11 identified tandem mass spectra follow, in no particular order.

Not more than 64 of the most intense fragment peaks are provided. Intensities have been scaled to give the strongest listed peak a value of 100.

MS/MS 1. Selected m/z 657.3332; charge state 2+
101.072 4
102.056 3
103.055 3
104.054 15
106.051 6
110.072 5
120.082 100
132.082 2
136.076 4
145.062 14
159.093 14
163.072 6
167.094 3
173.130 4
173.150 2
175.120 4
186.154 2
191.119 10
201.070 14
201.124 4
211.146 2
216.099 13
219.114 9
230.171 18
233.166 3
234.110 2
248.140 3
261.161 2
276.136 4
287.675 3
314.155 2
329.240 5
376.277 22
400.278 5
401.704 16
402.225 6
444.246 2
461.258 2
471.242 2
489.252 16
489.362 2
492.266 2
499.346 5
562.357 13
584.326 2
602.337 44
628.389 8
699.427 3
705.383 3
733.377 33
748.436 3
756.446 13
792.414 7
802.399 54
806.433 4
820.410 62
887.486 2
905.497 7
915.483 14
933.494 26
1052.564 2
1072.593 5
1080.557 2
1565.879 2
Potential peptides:
1) (tmt)-GDSIMSLFAGS: 0.99
Backbone bonds with an ion: 9 of 10
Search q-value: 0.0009
Protein match: Ribose-phosphate pyrophosphokinase (prsA, Q0KEP8)
Protein's organism: Cupriavidus necator
Observed mass: 1312.652 Da
What each peak is:
immonium F: 120.082
b6: 820.410
b6-H2O: 802.399
b4: 602.337
b5: 733.377
b7: 933.494
whole tag: 230.171
b3: 489.252
immonium M: 104.054
b7-H2O: 915.483
y2-H2O: 145.062
y3-H2O: 216.099
int FA-CO: 191.119
int FA: 219.114
a6: 792.414
a7: 905.497
y2: 163.072
y1: 106.051
b2: 402.225
int SI: 201.124
int FAG: 276.136
int SI-CO: 173.130
a5: 705.383
int LF-CO: 233.166
a3: 461.258
b8: 1080.557
b3-H2O: 471.242
b4-H2O: 584.326
a8: 1052.564
y3: 234.110
int LF: 261.161

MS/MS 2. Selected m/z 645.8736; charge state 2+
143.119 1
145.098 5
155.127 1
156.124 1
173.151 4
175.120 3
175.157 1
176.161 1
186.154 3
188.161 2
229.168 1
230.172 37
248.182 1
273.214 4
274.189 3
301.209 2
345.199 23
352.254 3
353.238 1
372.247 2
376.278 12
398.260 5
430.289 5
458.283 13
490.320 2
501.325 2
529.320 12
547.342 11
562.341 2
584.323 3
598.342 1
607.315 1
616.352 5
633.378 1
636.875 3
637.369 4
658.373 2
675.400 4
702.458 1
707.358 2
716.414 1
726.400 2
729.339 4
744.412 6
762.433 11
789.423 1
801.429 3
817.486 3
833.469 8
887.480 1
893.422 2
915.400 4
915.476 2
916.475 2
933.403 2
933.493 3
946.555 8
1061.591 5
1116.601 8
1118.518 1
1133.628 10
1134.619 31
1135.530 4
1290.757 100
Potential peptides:
1) (tmt)-DLASQGNK(tmt): 0.99
Backbone bonds with an ion: 7 of 7
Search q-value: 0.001
Protein match: ABC-type transporter, periplasmic component (H16_A0935, Q0KD40)
Protein's organism: Cupriavidus necator
Observed mass: 1289.733 Da
What each peak is:
whole tag: 230.172
b1: 345.199
b2: 458.283
y1: 376.278
b3: 529.320
y5: 762.433
y3: 547.342
y6: 833.469
y7: 946.555
b5: 744.412
b4: 616.352
a2: 430.289
y4: 675.400
precursor-NH3++: 637.369
b6: 801.429
precursor-H2O++: 636.875
y2: 490.320
b7 iso1: 916.475
a3: 501.325
b5-H2O: 726.400
b7: 915.476
y4-NH3: 658.373
a5: 716.414
a7: 887.480
b4-H2O: 598.342

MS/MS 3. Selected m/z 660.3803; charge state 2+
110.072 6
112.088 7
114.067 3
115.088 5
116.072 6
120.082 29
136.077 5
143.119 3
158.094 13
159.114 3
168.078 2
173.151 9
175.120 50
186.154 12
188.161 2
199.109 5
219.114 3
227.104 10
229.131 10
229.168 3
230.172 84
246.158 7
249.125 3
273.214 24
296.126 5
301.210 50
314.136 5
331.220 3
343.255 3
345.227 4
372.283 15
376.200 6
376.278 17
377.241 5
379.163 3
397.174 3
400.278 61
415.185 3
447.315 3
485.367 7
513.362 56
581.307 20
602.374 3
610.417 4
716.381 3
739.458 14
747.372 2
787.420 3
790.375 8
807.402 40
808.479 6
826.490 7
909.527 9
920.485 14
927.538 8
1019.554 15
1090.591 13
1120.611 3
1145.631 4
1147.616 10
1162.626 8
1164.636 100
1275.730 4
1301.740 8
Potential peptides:
1) (tmt)-AVIPESTFAR: 0.99
Backbone bonds with an ion: 9 of 9
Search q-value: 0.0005
Protein match: Isocitrate dehydrogenase [NADP] (icd2, Q0JZW1)
Protein's organism: Cupriavidus necator
Observed mass: 1318.746 Da
What each peak is:
whole tag: 230.172
b2: 400.278
b3: 513.362
b1: 301.210
y1: 175.120
y7: 807.402
immonium F: 120.082
a1: 273.214
y5: 581.307
y9: 1019.554
a2: 372.283
b5: 739.458
y8: 920.485
y1-NH3: 158.094
y2-NH3: 229.131
int PE: 227.104
b7-H2O: 909.527
y7-NH3: 790.375
b7: 927.538
immonium R-NH3: 112.088
y2: 246.158
b6: 826.490
a3: 485.367
y3-NH3: 376.200
b6-H2O: 808.479
int PES-H2O: 296.126
int PES: 314.136
int PE-CO: 199.109
b4: 610.417
b9: 1145.631
int FA: 219.114
int TF: 249.125
int PEST: 415.185

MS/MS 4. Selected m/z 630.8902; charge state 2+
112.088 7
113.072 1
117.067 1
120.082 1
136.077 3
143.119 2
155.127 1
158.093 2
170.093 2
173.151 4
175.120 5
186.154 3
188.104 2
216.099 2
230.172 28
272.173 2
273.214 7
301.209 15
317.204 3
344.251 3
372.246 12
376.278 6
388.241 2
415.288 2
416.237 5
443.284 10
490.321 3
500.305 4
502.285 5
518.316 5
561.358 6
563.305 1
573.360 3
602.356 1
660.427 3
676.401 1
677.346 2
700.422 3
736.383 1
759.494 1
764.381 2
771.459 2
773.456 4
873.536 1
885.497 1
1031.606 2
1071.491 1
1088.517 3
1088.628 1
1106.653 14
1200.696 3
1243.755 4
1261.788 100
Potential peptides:
1) (tmt)-SANVVAGGK(tmt): 0.90
Backbone bonds with an ion: 7 of 8
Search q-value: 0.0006
Protein match: Glutathione hydrolase proenzyme (ggt2b, Q0K812)
Protein's organism: Cupriavidus necator
Observed mass: 1259.766 Da
What each peak is:
whole tag: 230.172
y1: 376.278
y4: 561.358
b3: 502.285
y5: 660.427
y3: 490.321
b5: 700.422
b1: 317.204
y2-H2O: 415.288
b2: 388.241
b6: 771.459
y7: 873.536
b8: 885.497
y6: 759.494

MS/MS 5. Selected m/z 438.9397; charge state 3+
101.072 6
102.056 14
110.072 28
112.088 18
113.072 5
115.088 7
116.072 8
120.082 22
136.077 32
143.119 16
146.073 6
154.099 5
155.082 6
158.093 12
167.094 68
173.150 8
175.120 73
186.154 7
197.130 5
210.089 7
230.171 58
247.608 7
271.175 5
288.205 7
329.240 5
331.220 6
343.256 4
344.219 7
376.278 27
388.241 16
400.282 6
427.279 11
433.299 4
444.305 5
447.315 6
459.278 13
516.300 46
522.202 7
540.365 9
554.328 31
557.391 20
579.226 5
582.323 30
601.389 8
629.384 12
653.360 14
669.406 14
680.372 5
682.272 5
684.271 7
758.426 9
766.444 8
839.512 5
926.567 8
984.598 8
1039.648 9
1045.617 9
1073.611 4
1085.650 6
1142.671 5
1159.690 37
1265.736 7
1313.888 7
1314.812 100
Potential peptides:
1) (tmt)-TGAGIELLRR: 0.99
Backbone bonds with an ion: 9 of 9
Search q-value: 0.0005
Protein match: tRNA modification GTPase MnmE (mnmE, Q0KFG6)
Protein's organism: Cupriavidus necator
Observed mass: 1313.797 Da
What each peak is:
precursor: 1314.812
y1: 175.120
whole tag: 230.171
b4: 516.300
y4: 557.391
immonium R-NH3: 112.088
b2: 388.241
y5-NH3: 669.406
immonium E: 102.056
b3: 459.278
y1-NH3: 158.093
b5: 629.384
y3-NH3: 427.279
b6: 758.426
y4-NH3: 540.365
b8: 984.598
a5: 601.389
b1: 331.220
y3: 444.305
y7-NH3: 839.512

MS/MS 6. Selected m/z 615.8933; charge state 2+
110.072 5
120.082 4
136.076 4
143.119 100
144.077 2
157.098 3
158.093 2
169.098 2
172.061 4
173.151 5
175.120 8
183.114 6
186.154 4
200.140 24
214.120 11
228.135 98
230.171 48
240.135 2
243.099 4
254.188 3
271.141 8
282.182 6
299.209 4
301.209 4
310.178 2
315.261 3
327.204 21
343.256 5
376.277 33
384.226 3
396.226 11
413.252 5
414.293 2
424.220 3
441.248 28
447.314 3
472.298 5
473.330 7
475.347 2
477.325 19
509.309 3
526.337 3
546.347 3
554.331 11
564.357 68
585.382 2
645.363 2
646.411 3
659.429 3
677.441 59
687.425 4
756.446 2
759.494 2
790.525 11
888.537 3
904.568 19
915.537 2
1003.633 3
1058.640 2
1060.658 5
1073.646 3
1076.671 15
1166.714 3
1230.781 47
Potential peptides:
1) (tmt)-IEIGNVK(tmt): 0.90
Backbone bonds with an ion: 5 of 6
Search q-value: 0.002
Protein match: Aconitate hydratase (acnA, Q0K8F1)
Protein's organism: Cupriavidus necator
Observed mass: 1229.772 Da
What each peak is:
whole tag: 230.171
precursor: 1230.781
y1: 376.277
b2: 472.298
b1: 343.256
y6: 888.537
y4: 646.411
a1: 315.261
b5: 756.446
b3: 585.382
y2: 475.347
y5: 759.494

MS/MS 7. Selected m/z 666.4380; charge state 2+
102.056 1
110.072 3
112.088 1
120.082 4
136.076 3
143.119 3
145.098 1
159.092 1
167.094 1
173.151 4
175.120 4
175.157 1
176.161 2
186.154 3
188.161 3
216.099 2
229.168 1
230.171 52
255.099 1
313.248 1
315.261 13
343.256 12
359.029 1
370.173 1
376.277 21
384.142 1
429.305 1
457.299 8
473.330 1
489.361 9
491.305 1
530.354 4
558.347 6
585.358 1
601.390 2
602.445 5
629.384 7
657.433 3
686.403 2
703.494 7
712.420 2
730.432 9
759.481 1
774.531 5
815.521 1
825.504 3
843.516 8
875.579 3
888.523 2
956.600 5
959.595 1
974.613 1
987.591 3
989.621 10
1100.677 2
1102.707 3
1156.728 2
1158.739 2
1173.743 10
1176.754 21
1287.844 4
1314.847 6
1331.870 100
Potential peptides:
1) (tmt)-INTATLLK(tmt): 0.99
Backbone bonds with an ion: 7 of 7
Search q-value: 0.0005
Protein match: BLUF domain-containing protein (H16_B1968, Q0JZS4)
Protein's organism: Cupriavidus necator
Observed mass: 1330.861 Da
What each peak is:
precursor: 1331.870
whole tag: 230.171
y1: 376.277
a1: 315.261
b1: 343.256
y7: 989.621
y2: 489.361
b5: 730.432
b6: 843.516
b2: 457.299
y4: 703.494
b4: 629.384
b3: 558.347
b7: 956.600
y3: 602.445
y5: 774.531
a3: 530.354
y6: 875.579
precursor-H2O++: 657.433
b6-H2O: 825.504
a4: 601.390
b5-H2O: 712.420
a6: 815.521
a2: 429.305

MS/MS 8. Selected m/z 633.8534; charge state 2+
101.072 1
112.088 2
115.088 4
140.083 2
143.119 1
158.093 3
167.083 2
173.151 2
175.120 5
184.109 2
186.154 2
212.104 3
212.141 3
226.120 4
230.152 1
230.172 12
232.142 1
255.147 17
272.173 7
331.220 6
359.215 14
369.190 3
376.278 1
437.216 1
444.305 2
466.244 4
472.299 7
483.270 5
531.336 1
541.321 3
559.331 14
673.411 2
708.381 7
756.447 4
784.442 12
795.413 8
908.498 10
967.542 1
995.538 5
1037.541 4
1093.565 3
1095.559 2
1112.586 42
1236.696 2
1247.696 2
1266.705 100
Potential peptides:
1) (tmt)-EISPQPNPR: 0.99
Backbone bonds with an ion: 6 of 8
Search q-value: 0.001
Protein match: Aspartokinase (lysC, Q0KCA5)
Protein's organism: Cupriavidus necator
Observed mass: 1265.692 Da
What each peak is:
precursor: 1266.705
y2-NH3: 255.147
b1: 359.215
b3: 559.331
b5: 784.442
whole tag: 230.172
y8: 908.498
y7: 795.413
y2: 272.173
b2: 472.299
y6: 708.381
a1: 331.220
y1: 175.120
y4: 483.270
b7: 995.538
y4-NH3: 466.244
a5: 756.447
y3-NH3: 369.190
b3-H2O: 541.321
y1-NH3: 158.093
a2: 444.305
immonium R-NH3: 112.088
a3: 531.336
immonium Q: 101.072
int PQPN: 437.216
a7: 967.542

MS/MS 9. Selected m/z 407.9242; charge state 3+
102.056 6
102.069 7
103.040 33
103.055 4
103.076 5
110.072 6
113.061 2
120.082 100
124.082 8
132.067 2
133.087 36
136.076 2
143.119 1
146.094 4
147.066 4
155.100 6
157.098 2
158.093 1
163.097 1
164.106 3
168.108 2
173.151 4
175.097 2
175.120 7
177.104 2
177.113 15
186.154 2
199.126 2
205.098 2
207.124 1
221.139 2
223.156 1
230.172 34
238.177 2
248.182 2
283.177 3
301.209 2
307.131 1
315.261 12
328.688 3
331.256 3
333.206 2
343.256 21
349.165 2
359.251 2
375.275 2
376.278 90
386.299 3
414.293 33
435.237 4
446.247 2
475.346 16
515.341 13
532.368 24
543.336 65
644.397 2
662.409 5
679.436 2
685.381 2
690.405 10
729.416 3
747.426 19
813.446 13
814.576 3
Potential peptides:
1) (tmt)-IAEFGVK(tmt): 0.99
Backbone bonds with an ion: 6 of 6
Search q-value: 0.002
Protein match: Dihydrolipoyllysine-residue succinyltransferase component of 2-oxoglutarate dehydrogenase complex (sucB, P52993)
Protein's organism: Cupriavidus necator
Observed mass: 1220.751 Da
What each peak is:
immonium F: 120.082
y1: 376.278
b3: 543.336
whole tag: 230.172
b2: 414.293
y3: 532.368
b1: 343.256
b5: 747.426
y2: 475.346
a3: 515.341
a1: 315.261
b4: 690.405
immonium E: 102.056
y4-NH3: 662.409
a2: 386.299
b5-H2O: 729.416
int FG: 205.098
y4: 679.436
int GV: 157.098
y2++: 238.177
y1-NH3: 359.251
int FG-CO: 177.104

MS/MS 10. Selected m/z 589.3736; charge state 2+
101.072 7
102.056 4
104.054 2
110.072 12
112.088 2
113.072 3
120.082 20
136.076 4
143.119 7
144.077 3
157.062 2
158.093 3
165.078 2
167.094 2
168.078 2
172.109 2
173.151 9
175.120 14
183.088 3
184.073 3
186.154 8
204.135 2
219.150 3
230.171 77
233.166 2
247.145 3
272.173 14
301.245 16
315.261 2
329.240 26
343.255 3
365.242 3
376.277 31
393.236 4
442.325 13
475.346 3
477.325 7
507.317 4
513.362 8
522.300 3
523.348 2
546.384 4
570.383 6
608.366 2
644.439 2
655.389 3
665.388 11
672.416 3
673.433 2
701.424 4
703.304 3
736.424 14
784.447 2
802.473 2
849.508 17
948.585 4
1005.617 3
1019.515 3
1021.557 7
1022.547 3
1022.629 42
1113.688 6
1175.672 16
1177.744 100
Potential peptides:
1) (tmt)-VLAGMTK(tmt): 0.99
Backbone bonds with an ion: 6 of 6
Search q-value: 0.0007
Protein match: Malonyl CoA-acyl carrier protein transacylase (fabD, Q0K8M0)
Protein's organism: Cupriavidus necator
Observed mass: 1176.733 Da
What each peak is:
precursor: 1177.744
whole tag: 230.171
y1: 376.277
b1: 329.240
y6: 849.508
a1: 301.245
y5: 736.424
b2: 442.325
y4: 665.388
b3: 513.362
y2: 477.325
b4: 570.383
b5: 701.424
y3: 608.366
immonium M: 104.054
a5: 673.433
b6: 802.473

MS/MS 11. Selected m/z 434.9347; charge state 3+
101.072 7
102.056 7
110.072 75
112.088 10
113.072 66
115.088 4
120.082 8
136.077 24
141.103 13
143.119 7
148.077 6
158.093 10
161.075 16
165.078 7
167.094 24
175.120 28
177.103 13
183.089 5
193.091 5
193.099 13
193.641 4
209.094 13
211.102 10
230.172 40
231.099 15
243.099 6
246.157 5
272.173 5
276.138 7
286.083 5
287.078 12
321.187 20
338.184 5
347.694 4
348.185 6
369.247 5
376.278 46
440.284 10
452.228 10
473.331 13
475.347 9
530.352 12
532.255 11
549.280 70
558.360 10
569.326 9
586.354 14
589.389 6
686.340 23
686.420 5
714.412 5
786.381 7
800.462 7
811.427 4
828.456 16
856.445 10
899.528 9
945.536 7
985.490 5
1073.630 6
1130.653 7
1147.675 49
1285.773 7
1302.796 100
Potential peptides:
1) (tmt)-RAEQNVK(tmt): 0.90
Backbone bonds with an ion: 5 of 6
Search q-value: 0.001
Protein match: Phasin family protein (H16_B1934, Q0JZV8)
Protein's organism: Cupriavidus necator
Observed mass: 1301.782 Da
What each peak is:
precursor: 1302.796
y1: 376.278
whole tag: 230.172
b5: 828.456
b3: 586.354
a3: 558.360
b2-NH3: 440.284
immonium R-NH3: 112.088
y2: 475.347
b3-NH3: 569.326
immonium Q: 101.072
a5: 800.462
immonium E: 102.056
y3: 589.389
b4: 714.412
a4: 686.420
b5-NH3: 811.427
b1++: 193.641

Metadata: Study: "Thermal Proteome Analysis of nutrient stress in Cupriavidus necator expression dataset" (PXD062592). Sample organism: Cupriavidus necator H16. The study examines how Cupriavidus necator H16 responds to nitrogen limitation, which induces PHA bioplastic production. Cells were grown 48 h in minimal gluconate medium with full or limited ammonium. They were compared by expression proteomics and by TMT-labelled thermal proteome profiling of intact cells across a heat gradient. The digesting enzyme was trypsin. Instrument = Q Exactive. These are deconvoluted peaks, so an ion of higher charge, the precursor included, can appear at its 1+ m/z.